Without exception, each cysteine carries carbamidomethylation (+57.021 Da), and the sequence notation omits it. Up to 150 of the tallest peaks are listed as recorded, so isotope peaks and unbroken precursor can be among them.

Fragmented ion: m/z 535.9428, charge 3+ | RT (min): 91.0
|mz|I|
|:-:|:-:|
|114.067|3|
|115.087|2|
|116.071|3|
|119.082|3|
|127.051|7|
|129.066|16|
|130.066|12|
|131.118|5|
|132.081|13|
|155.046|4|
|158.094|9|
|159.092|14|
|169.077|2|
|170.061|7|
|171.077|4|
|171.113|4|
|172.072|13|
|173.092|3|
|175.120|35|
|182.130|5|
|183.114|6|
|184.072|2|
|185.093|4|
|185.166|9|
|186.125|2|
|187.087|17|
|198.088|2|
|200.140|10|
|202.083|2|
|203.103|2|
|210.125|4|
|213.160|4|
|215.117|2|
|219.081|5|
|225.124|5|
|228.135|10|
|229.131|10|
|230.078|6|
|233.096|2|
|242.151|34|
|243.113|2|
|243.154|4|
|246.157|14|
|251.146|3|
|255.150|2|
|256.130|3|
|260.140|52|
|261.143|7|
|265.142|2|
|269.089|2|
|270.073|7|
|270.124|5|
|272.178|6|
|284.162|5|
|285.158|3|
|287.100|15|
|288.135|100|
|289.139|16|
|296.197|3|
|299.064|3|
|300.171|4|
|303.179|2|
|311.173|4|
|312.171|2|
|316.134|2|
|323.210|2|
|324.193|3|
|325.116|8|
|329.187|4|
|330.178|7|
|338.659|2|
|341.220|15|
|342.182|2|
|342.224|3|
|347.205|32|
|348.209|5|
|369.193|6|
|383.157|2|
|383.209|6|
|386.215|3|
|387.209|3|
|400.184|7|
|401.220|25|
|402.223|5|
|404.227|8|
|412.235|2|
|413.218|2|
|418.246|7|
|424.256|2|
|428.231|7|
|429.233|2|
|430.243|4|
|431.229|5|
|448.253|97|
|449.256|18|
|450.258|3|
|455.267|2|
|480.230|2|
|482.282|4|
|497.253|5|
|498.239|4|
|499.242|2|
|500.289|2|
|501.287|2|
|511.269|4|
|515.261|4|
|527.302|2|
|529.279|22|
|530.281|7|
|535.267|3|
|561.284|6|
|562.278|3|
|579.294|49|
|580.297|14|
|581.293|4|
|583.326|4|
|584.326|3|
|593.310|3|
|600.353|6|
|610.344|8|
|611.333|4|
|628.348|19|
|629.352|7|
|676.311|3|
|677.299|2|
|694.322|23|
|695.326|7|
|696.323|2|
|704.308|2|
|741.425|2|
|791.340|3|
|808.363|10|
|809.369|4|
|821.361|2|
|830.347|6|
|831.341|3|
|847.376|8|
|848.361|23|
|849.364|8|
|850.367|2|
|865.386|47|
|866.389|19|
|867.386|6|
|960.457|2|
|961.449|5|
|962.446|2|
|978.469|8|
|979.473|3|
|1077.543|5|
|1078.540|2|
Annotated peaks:
175.120: y1 +R
246.157: y2 +A
347.205: y3 +T
448.253: y4 +T
579.294: y5 +M
694.322: y6 +D
808.363: y7 +N
865.386: y8 +G
978.469: y9 +I
1077.543: y10 +V
288.135: b2 +TW
401.220: b3 +I
529.279: b4 +Q
628.348: b5 +V
741.425: b6 +I
158.094: y1-NH3
229.131: y2-NH3
330.178: y3-NH3
430.243: y4-H2O
431.229: y4-NH3
561.284: y5-H2O
676.311: y6-H2O
677.299: y6-NH3
338.659: y6-H2O 2+
791.340: y7-NH3
847.376: y8-H2O
848.361: y8-NH3
960.457: y9-H2O
961.449: y9-NH3
270.124: b2-H2O
383.209: b3-H2O
511.269: b4-H2O
260.140: a2
501.287: a4
600.353: a5
171.113: int. IG
172.072: int. GN
173.092: int. TA
185.093: int. TT-H2O
185.166: int. VI-CO
200.140: int. QV-CO
202.083: int. ND-CO
203.103: int. TT
213.160: int. VI
228.135: int. QV
230.078: int. ND
233.096: int. MT
242.151: int. IQ
272.178: int. WI-CO
285.158: int. IGN
287.100: int. GND
300.171: int. WI
341.220: int. IQV
400.184: int. IGND
428.231: int. WIQ
527.302: int. WIQV
159.092: Imm-W
243.154: int. IQ isotope
261.143: a2 isotope
289.139: b2 isotope
342.224: int. IQV isotope
348.209: y3 isotope
402.223: b3 isotope
429.233: int. WIQ isotope
449.256: y4 isotope
450.258: y4 2nd isotope
530.281: b4 isotope
580.297: y5 isotope
629.352: b5 isotope
695.326: y6 isotope
696.323: y6 2nd isotope
809.369: y7 isotope
849.364: y8-NH3 isotope
850.367: y8-NH3 2nd isotope
866.389: y8 isotope
867.386: y8 2nd isotope
962.446: y9-NH3 isotope
979.473: y9 isotope
1078.540: y10 isotope
Matches:
1. TWIQVIGNDMTTAR 0.99
PTMs: none
Formula: C69H112N20O22S
Intensity explained: 77%
Bonds covered: 12 of 13
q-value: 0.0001
Measured neutral mass: 1604.807 Da
Order taken from the database: T1-W2

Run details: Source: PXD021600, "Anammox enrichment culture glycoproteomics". Organisms in this study: Candidatus Kuenenia stuttgartensis and Candidatus Brocadia sapporoensis. Conditions of this sample: material: enrichment culture biomass. Enzyme: trypsin. Mass spectrometer: Q Exactive. Fragmentation method: HCD.